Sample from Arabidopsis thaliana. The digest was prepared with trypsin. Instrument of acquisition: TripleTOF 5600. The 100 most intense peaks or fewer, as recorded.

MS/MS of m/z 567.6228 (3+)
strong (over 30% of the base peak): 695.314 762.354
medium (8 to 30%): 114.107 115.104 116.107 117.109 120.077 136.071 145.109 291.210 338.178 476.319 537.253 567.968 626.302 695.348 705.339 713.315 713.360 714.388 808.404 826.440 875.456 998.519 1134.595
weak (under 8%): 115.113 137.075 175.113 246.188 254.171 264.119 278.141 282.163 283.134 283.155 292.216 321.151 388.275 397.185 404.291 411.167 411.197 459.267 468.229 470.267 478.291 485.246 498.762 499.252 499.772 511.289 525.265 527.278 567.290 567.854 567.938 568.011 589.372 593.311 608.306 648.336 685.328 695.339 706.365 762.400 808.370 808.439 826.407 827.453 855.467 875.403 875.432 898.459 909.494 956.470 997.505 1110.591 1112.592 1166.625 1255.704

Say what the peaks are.
mz,ion
338.178,y2
485.246,y3
705.339,y5
762.354,y6
875.432,y7
282.163,b1
468.229,b3
626.302,b5
713.315,b6
826.407,b7
498.762,b9^2
527.278,b10^2
321.151,y2-NH3
608.306,y11-H2O^2
537.253,b4-H2O
695.314,b6-H2O
808.404,b7-H2O
254.171,a1
145.109,cleaved tag
114.107,reporter
115.104,reporter
115.113,reporter
116.107,reporter
117.109,reporter

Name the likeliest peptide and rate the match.
[iTRAQ4plex]-HEGSASIIGGYFYR
Estimated confidence: 99%

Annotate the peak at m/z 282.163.
m/z 282.163 = b1; the first residue (H), charge 1+.

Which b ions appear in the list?
b1, b3, b5, b6, b7, b9 and b10.